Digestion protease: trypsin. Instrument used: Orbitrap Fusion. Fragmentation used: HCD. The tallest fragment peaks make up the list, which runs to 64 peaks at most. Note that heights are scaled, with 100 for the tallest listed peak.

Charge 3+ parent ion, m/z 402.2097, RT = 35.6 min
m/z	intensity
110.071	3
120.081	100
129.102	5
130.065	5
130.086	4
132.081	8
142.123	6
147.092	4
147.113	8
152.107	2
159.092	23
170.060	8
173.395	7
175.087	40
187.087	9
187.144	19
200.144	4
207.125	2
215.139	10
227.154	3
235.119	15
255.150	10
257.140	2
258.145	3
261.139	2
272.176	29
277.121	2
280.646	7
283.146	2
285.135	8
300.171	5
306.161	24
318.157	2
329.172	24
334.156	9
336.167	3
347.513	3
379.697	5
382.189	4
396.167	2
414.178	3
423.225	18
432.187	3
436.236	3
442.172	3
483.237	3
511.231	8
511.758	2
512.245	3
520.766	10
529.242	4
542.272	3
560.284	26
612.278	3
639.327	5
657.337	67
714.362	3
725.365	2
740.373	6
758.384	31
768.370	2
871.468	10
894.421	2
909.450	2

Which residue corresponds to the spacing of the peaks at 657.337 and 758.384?
Peak-to-peak difference 101.047; matches threonine (T), residue mass 101.048.

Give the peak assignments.
imm H (110.07) | imm F (120.08) | y1-H2O (129.10) | y1-NH3 (130.09) | y1 (147.11) | imm W (159.09) | internal IT-CO (187.14) | internal PH-CO (207.13) | internal IT (215.14) | internal PH (235.12) | internal HF-CO (257.14) | y2-H2O (258.15) | internal WI-CO (272.18) | internal FE (277.12) | y4(2+) (280.65) | internal HF (285.14) | internal WI (300.17) | a2 (306.16) | internal TPH-H2O (318.16) | y5(2+) (329.17) | b2 (334.16) | internal TPH (336.17) | y6(2+) (379.70) | internal PHF (382.19) | internal HFE-H2O (396.17) | internal HFE (414.18) | y3 (423.23) | y7(2+) (436.24) | internal TPHF (483.24) | internal PHFE (511.23) | y8-NH3(2+) (520.77) | y4-H2O (542.27) | y4 (560.28) | y5-H2O (639.33) | y5 (657.34) | y6-H2O (740.37) | y6 (758.38) | y7 (871.47)

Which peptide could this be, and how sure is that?
FWITPHFEK
Estimated probability: 0.99

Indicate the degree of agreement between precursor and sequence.
The expected m/z is 402.2098, making the error -0.3 ppm.

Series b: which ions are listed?
b2.